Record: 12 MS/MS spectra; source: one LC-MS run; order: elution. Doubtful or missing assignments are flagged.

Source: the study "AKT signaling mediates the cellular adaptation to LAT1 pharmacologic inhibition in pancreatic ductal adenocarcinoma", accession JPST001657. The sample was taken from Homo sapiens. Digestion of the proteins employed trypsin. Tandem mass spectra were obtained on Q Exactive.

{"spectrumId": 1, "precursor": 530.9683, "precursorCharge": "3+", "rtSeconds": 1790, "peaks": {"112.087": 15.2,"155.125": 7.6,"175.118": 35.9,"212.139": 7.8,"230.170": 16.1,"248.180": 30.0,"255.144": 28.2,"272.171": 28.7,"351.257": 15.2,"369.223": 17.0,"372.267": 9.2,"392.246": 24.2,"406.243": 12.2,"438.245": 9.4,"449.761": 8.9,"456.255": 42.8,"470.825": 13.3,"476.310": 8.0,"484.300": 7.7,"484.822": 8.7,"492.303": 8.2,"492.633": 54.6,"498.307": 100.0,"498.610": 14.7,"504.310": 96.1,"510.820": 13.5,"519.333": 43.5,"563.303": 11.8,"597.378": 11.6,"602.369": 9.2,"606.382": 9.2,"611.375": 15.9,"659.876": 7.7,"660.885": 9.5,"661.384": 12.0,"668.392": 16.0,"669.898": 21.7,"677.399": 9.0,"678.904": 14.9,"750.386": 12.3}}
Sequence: [+229.1629]-K[+229.1629]RPQS[+79.9663]PSPR [99%]
Cleavages seen: 5 of 8 | From protein: Protein SCAF11 (SCAF11, Q99590) | Organism: Homo sapiens | Precursor neutral mass: 1589.883 Da
Annotated peaks: 112.09: imm R-NH3 | 175.12: y_1+ | 230.17: whole tag | 255.14: y_2-NH3+ | 272.17: y_2+ | 372.27: b_2++ | 438.25: y_4-H2O+ | 456.26: y_4+ | 476.31: b_4-NH3++ | 484.82: b_4++ | 498.31: prec-H3PO4+++ | 519.33: b_5-H3PO4++ | 611.38: b_7-H3PO4++ | 750.39: y_7-H3PO4+

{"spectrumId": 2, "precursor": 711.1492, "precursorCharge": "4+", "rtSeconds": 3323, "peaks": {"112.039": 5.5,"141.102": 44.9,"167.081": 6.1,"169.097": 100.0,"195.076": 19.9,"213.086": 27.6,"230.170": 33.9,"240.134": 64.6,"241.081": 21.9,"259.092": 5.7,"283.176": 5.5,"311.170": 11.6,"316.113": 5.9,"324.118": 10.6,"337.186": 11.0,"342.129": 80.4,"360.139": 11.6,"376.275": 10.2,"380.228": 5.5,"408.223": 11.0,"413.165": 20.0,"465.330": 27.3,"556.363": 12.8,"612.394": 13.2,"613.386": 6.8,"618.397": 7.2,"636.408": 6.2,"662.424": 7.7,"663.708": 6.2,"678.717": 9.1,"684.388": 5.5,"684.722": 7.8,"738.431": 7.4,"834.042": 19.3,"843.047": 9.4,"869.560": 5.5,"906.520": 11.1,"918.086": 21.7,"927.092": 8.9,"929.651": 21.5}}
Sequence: [+42.0106]-SETAPAAPAAPAPAEK[+229.1629]T[+79.9663]PVK[+229.1629]K[+229.1629] [90%]
Cleavages seen: 4 of 20 | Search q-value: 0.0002 | From protein: Histone H1.4 (H1-4, P10412) | Organism: Homo sapiens | Precursor neutral mass: 2840.568 Da
Annotated peaks: 230.17: whole tag | 240.13: int APA | 241.08: b_2-H2O+ | 259.09: b_2+ | 311.17: int APAA | 337.19: int PAAP | 342.13: b_3-H2O+ | 360.14: b_3+ | 376.28: y_1+ | 408.22: int PAAPA | 413.17: b_4-H2O+ | 465.33: y_4++ | 834.04: y_9-H3PO4++ | 869.56: y_10-H3PO4++ | 918.09: y_11-H3PO4++ | 929.65: y_4+

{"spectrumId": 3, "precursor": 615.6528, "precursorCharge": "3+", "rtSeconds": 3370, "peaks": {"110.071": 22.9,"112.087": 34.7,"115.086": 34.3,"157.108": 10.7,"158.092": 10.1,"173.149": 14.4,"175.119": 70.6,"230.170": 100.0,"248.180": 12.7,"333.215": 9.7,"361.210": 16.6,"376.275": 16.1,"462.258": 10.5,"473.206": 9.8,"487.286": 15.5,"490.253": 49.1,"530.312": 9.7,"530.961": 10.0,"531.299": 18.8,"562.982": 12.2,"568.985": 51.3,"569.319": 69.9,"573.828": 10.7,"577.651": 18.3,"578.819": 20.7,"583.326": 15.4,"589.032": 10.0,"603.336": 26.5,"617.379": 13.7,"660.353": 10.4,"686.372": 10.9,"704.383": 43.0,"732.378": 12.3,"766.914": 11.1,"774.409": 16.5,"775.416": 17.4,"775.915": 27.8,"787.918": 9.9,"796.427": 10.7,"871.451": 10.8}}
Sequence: [+229.1629]-MEITIRNS[+79.9663]PYRR [98%]
Cleavages seen: 6 of 11 | Precursor neutral mass: 1843.937 Da
Annotated peaks: 112.09: imm R-NH3 | 157.11: y_1-H2O+ | 158.09: y_1-NH3+ | 175.12: y_1+ | 230.17: whole tag | 333.22: a_1+ | 361.21: b_1+ | 462.26: a_2+ | 487.29: b_6++ | 490.25: b_2+ | 578.82: b_8-H3PO4++ | 603.34: b_3+ | 660.35: y_5-H3PO4+ | 686.37: b_4-H2O+ | 704.38: b_4+

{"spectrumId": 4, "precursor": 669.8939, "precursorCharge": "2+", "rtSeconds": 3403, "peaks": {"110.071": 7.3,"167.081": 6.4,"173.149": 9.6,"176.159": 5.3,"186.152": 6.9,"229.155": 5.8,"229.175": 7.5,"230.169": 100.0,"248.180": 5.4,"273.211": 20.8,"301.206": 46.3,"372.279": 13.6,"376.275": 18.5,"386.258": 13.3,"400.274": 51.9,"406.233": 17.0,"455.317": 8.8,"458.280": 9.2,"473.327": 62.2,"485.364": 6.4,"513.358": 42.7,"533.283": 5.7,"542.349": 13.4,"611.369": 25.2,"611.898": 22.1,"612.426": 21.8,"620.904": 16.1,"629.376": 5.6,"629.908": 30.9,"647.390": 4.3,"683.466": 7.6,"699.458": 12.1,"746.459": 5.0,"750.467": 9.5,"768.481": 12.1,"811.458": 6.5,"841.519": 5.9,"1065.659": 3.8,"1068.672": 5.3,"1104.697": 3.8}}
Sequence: [+229.1629]-AVIVSS[+79.9663]PK[+229.1629] [99%]
Cleavages seen: 7 of 7 | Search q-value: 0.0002 | From protein: Zinc finger protein 638 (ZNF638, Q14966) | Organism: Homo sapiens | Precursor neutral mass: 1337.773 Da
Annotated peaks: 230.17: whole tag | 273.21: a_1+ | 301.21: b_1+ | 372.28: a_2+ | 376.28: y_1+ | 400.27: b_2+ | 455.32: y_2-H2O+ | 473.33: y_2+ | 485.36: a_3+ | 513.36: b_3+ | 542.35: y_3-H3PO4+ | 612.43: b_4+ | 620.90: prec-H3PO4++ | 629.38: y_4-H3PO4+ | 699.46: b_5+ | 768.48: b_6-H3PO4+

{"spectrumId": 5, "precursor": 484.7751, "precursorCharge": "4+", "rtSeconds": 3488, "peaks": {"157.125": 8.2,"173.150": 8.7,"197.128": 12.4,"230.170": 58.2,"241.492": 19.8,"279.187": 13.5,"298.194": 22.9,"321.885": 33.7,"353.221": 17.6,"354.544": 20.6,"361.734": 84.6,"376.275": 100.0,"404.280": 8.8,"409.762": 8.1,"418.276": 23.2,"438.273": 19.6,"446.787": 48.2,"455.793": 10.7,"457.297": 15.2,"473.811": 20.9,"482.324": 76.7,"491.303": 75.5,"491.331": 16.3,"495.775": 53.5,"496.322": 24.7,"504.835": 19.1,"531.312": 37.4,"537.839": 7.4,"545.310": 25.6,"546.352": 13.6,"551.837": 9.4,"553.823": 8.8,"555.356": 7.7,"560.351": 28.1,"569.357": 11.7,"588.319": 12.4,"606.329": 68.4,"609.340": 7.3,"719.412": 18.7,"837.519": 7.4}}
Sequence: [+229.1629]-RRPT[+79.9663]LGVQLDDK[+229.1629] [99%]
Cleavages seen: 6 of 11 | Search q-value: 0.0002 | From protein: THO complex subunit 5 (THOC5, Q13769) | Organism: Homo sapiens | Precursor neutral mass: 1935.071 Da
Annotated peaks: 230.17: whole tag | 361.73: b_4-H3PO4++ | 376.28: y_1+ | 418.28: b_5-H3PO4++ | 446.79: b_6-H3PO4++ | 491.30: y_2+ | 495.78: b_6++ | 496.32: b_7-H3PO4++ | 545.31: b_7++ | 560.35: b_8-H3PO4++ | 588.32: y_3-H2O+ | 606.33: y_3+ | 609.34: b_8++ | 719.41: y_4+

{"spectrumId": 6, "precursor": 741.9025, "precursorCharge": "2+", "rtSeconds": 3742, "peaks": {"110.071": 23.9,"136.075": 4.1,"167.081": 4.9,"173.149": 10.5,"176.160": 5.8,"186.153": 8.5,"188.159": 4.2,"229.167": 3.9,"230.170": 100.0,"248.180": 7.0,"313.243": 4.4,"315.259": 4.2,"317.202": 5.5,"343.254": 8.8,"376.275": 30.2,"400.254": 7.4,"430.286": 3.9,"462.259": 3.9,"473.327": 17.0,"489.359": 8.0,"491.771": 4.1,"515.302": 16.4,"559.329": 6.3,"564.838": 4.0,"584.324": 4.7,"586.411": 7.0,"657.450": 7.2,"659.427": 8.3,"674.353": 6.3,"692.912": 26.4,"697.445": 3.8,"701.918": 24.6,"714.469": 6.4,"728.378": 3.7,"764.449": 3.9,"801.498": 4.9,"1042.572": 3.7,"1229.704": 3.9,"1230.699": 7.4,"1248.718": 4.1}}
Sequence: [+229.1629]-LGDS[+79.9663]SGPALK[+229.1629] [95%]
Cleavages seen: 7 of 9 | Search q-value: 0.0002 | From protein: Septin-9 (SEPTIN9, Q9UHD8) | Organism: Homo sapiens | Precursor neutral mass: 1481.790 Da
Annotated peaks: 230.17: whole tag | 315.26: a_1+ | 343.25: b_1+ | 376.28: y_1+ | 489.36: y_2+ | 515.30: b_3+ | 584.32: b_4-H3PO4+ | 657.45: y_4+ | 692.91: prec-H3PO4++ | 697.45: y_5-NH3+ | 714.47: y_5+ | 728.38: b_6-H3PO4+ | 801.50: y_6+ | 1042.57: y_9-H3PO4+

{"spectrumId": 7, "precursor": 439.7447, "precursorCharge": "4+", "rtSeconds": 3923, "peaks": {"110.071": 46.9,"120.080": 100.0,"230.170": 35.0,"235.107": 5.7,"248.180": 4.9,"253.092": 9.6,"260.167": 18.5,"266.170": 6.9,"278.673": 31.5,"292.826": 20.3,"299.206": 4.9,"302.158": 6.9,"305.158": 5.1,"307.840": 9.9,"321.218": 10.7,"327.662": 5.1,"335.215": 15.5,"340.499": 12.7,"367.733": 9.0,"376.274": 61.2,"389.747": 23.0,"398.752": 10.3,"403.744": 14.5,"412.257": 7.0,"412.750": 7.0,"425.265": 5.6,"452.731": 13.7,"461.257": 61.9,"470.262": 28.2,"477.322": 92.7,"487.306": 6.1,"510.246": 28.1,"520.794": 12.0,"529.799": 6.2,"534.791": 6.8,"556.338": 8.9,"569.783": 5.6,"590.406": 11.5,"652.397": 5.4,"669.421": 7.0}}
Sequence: [+229.1629]-RTS[+79.9663]IHDFLTK[+229.1629] [65%]; else [+229.1629]-RT[+79.9663]SIHDFLTK[+229.1629] [35%]
Same sequence; the site is what is uncertain.
From protein: Girdin (CCDC88A, Q3V6T2) | Organism: Homo sapiens | Precursor neutral mass: 1754.950 Da
Annotated peaks under the best match: 110.07: imm H | 120.08: imm F | 230.17: whole tag | 253.09: int HD | 278.67: b_3-H3PO4++ | 302.16: b_5+++ | 327.66: b_3++ | 335.22: b_4-H3PO4++ | 340.50: b_6+++ | 376.27: y_1+ | 403.74: b_5-H3PO4++ | 452.73: b_5++ | 461.26: b_6-H3PO4++ | 477.32: y_2+ | 510.25: b_6++ | 534.79: b_7-H3PO4++ | 556.34: b_3-H3PO4+ | 590.41: y_3+ | 669.42: b_4-H3PO4+

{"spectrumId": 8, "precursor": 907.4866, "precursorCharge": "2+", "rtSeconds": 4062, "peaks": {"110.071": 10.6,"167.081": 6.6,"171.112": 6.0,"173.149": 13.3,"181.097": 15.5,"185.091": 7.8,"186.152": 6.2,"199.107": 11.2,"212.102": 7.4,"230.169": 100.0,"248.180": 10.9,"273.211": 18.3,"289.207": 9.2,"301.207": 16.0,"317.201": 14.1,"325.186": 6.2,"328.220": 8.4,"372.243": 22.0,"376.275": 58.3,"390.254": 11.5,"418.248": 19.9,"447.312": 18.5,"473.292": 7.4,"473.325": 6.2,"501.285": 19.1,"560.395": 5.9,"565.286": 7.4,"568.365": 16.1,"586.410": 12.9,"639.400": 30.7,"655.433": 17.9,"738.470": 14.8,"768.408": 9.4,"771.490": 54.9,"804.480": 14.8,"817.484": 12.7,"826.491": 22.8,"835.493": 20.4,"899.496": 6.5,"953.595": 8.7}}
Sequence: [+229.1629]-STM[+15.9949]PTS[+79.9663]LPNLAK[+229.1629] [70%]; else [+229.1629]-STM[+15.9949]PT[+79.9663]SLPNLAK[+229.1629] [15%]
Same sequence; the site is what is uncertain.
From protein: Neurogenic locus notch homolog protein 2 (NOTCH2, Q04721) | Organism: Homo sapiens | Precursor neutral mass: 1812.959 Da
Annotated peaks under the best match: 230.17: whole tag | 289.21: a_1+ | 317.20: b_1+ | 325.19: int LPN | 376.28: y_1+ | 390.25: a_2+ | 418.25: b_2+ | 447.31: y_2+ | 501.29: b_3-CH4SO+ | 560.40: y_3+ | 565.29: b_3+ | 771.49: y_5+ | 953.60: y_7-H3PO4+

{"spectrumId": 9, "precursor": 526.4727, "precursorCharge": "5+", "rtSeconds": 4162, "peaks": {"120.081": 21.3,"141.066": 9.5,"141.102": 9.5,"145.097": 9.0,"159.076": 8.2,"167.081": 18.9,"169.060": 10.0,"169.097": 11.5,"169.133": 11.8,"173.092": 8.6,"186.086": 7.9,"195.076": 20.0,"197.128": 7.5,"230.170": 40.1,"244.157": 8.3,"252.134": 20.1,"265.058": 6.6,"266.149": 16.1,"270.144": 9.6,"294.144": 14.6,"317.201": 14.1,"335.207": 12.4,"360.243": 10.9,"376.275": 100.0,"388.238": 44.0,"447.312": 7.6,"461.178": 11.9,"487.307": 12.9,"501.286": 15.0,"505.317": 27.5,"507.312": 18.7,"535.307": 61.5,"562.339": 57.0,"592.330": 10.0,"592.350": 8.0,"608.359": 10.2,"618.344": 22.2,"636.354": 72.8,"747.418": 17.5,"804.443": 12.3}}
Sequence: [+229.1629]-SAFTPATATGSS[+79.9663]PSPVLGQGEK[+229.1629] [30%]; else [+229.1629]-SAFTPATATGSSPS[+79.9663]PVLGQGEK[+229.1629] [30%]; else [+229.1629]-SAFTPAT[+79.9663]ATGSSPSPVLGQGEK[+229.1629] [15%]; else [+229.1629]-SAFTPATAT[+79.9663]GSSPSPVLGQGEK[+229.1629] [10%]
Same sequence; the site is what is uncertain.
Precursor neutral mass: 2627.327 Da
Annotated peaks under the best match: 120.08: imm F | 141.07: int TG-H2O | 141.10: int PA-CO | 145.10: int AT-CO | 159.08: int TG | 169.10: int PA | 169.13: int PV-CO | 173.09: int AT | 186.09: int GQ | 197.13: int PV | 230.17: whole tag | 244.16: y_2-H2O++ | 252.13: int TPA-H2O | 265.06: int S[+79.9663]P | 270.14: int TPA | 317.20: b_1+ | 360.24: a_2+ | 376.28: y_1+ | 388.24: b_2+ | 487.31: y_2-H2O+ | 505.32: y_2+ | 507.31: a_3+ | 535.31: b_3+ | 562.34: y_3+ | 608.36: a_4+ | 618.34: b_4-H2O+ | 636.35: b_4+ | 747.42: y_5+ | 804.44: b_6+

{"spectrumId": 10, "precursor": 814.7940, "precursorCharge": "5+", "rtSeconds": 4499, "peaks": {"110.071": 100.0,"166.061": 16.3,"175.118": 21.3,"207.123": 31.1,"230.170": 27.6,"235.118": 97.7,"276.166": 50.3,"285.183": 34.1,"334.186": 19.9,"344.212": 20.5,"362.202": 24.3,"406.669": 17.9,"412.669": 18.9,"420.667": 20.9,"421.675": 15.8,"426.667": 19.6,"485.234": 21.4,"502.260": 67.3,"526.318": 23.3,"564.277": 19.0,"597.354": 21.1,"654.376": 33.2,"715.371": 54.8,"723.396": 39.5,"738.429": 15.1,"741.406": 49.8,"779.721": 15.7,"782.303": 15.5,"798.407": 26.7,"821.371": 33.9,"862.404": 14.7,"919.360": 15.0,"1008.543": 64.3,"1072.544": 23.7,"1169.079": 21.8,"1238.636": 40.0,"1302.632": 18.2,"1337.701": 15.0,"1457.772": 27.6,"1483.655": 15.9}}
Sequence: [+229.1629]-NIS[+79.9663]AGSLGSLLGHHHGQGAESDPHVTEPLM[+15.9949]GGVPETR [90%]
Cleavages seen: 8 of 36 | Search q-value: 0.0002 | From protein: Anion exchange protein 2 (SLC4A2, P04920) | Organism: Homo sapiens | Precursor neutral mass: 4068.934 Da
Annotated peaks: 110.07: imm H | 175.12: y_1+ | 207.12: int PH-CO | 230.17: whole tag | 235.12: int PH | 276.17: y_2+ | 334.19: int PHV | 344.21: b_1+ | 485.23: y_4-NH3+ | 502.26: y_4+ | 526.32: b_3-H3PO4+ | 564.28: int PHVTE | 597.35: b_4-H3PO4+ | 654.38: b_5-H3PO4+ | 715.37: y_7+ | 741.41: b_6-H3PO4+ | 798.41: y_8-CH4SO+ | 821.37: b_6-H2O+ | 862.40: y_8+ | 1008.54: y_10-CH4SO+ | 1072.54: y_10+ | 1169.08: b_22-H3PO4++ | 1238.64: y_12-CH4SO+ | 1302.63: y_12+ | 1337.70: y_13-CH4SO+

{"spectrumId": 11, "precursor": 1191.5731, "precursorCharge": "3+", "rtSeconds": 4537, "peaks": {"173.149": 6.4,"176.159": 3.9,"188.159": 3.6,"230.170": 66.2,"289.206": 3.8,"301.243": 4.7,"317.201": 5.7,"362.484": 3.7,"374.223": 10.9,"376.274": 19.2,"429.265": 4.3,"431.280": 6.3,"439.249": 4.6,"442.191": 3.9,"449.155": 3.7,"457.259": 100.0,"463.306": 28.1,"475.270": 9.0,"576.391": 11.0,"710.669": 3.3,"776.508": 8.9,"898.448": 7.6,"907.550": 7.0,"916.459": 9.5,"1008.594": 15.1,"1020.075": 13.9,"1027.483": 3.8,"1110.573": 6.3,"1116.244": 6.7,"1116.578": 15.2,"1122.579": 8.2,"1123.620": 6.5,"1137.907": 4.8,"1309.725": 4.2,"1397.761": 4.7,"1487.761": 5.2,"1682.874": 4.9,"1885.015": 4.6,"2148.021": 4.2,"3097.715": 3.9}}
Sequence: [+229.1629]-SGTPT[+79.9663]QDEM[+15.9949]M[+15.9949]DK[+229.1629]PTSSSVDTMSLLSK[+229.1629] [55%]; else [+229.1629]-SGT[+79.9663]PTQDEM[+15.9949]M[+15.9949]DK[+229.1629]PTSSSVDTMSLLSK[+229.1629] [35%]
Same sequence; the site is what is uncertain.
From protein: Regulation of nuclear pre-mRNA domain-containing protein 2 (RPRD2, Q5VT52) | Organism: Homo sapiens | Precursor neutral mass: 3571.697 Da
Annotated peaks under the best match: 230.17: whole tag | 289.21: a_1+ | 317.20: b_1+ | 374.22: b_2+ | 376.27: y_1+ | 457.26: b_3-H2O+ | 463.31: y_2+ | 475.27: b_3+ | 576.39: y_3+ | 776.51: y_5+ | 898.45: b_7-H3PO4+ | 907.55: y_6+ | 1008.59: y_7+ | 1020.08: y_15++ | 1027.48: b_8-H3PO4+ | 1123.62: y_8+ | 1309.73: y_10+

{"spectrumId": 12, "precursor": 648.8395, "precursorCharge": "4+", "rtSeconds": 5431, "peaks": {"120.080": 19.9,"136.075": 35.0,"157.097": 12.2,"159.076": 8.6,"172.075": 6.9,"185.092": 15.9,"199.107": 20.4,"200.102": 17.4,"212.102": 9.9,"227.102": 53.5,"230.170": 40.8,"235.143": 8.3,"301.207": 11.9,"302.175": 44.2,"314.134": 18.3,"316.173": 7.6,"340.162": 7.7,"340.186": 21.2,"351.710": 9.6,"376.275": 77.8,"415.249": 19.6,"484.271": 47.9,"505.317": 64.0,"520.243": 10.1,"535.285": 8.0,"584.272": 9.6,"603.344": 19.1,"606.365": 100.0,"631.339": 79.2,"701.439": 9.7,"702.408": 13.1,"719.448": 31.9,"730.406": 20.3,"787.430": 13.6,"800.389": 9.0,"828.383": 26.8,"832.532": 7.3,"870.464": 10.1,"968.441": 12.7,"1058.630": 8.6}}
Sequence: [+229.1629]-ANS[+79.9663]FVGTAQYVSPELLTEK[+229.1629] [99%]
Cleavages seen: 9 of 18 | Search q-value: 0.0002 | Precursor neutral mass: 2591.329 Da
Annotated peaks: 120.08: imm F | 136.08: imm Y | 157.10: int VG | 159.08: int GT | 185.09: int SP | 199.11: int PE-CO | 200.10: int AQ | 227.10: int PE | 230.17: whole tag | 301.21: b_1+ | 314.13: int SPE | 340.19: int PEL | 376.28: y_1+ | 415.25: b_2+ | 484.27: b_3-H3PO4+ | 505.32: y_2+ | 606.37: y_3+ | 631.34: b_4-H3PO4+ | 701.44: y_4-H2O+ | 719.45: y_4+ | 730.41: b_5-H3PO4+ | 787.43: b_6-H3PO4+ | 800.39: a_5+ | 828.38: b_5+ | 832.53: y_5+ | 968.44: b_7-H2O+ | 1058.63: y_7+